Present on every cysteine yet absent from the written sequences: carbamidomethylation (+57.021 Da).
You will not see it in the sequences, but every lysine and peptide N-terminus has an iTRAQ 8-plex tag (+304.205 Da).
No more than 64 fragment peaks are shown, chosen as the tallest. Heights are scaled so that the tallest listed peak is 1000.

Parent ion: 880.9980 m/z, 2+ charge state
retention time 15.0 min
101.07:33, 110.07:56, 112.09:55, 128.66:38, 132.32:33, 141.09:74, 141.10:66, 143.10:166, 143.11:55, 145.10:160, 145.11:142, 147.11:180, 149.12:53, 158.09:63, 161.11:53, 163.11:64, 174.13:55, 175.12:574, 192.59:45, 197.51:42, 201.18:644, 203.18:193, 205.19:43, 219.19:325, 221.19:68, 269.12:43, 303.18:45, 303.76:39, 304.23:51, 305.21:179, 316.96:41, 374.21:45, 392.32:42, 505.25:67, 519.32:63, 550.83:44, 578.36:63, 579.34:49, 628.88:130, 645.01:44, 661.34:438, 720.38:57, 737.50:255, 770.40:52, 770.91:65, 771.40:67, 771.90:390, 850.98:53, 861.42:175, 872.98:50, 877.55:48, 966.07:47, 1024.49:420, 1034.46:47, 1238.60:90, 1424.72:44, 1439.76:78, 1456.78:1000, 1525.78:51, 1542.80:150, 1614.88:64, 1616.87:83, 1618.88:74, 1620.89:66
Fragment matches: 175.12 y1 +R | 303.18 y2 +Q | 374.21 y3 +A | 505.25 y4 +M | 661.34 y6 +GV | 861.42 y8 +AE | 1024.49 y9 +Y | 579.34 b5^2 | 628.88 b6^2 +V | 158.09 y1-NH3 | 101.07 immonium Q | 112.09 immonium R-NH3
Proposed peptide: KYAEGVMAQR
Confidence: 0.99
Other possibilities: -
Calculated monoisotopic mass: 1759.9864 Da | Mass error: -2.8 ppm | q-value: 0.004 | Order not shown by the fragments: A3-E4

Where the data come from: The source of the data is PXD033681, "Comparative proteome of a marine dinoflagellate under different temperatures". The biological source of the sample is Prorocentrum donghaiense. Conditions of this sample: material: cells; medium: K medium in filtered seawater (30 psu); itraq mix: 19, 22, 25 and 28 °C, two biological replicates each. Proteins were digested with trypsin. Fragmentation was carried out by HCD, with Q Exactive as the instrument.